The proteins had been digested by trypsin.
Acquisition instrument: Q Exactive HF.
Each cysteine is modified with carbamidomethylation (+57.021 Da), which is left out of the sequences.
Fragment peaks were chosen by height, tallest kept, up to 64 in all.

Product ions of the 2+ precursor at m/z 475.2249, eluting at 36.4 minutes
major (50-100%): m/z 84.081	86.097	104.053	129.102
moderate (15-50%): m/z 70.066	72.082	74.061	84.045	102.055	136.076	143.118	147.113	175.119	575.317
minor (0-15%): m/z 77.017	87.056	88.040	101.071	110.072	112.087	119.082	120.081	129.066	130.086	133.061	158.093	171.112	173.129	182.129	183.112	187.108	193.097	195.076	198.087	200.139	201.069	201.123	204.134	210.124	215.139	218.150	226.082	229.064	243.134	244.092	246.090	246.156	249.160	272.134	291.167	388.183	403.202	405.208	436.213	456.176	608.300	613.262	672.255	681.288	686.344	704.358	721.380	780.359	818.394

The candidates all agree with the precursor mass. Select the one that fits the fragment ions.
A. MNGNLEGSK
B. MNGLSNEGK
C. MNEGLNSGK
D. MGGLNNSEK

C. Matched b and y ions: 5 for A, 5 for B, 8 for C and 4 for D.

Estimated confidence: 99%
Fragment annotation: 147.11 (y1), 204.13 (y2), 291.17 (y3), 405.21 (y4), 575.32 (y6), 704.36 (y7), 818.39 (y8), 246.09 (b2), 129.10 (y1-H2O), 130.09 (y1-NH3), 187.11 (y2-NH3), 388.18 (y4-NH3), 686.34 (y7-H2O), 229.06 (b2-NH3), 84.05 (Imm-E-H2O), 84.08 (Imm-K-NH3), 86.10 (Imm-L/I), 87.06 (Imm-N), 102.06 (Imm-E), 104.05 (Imm-M)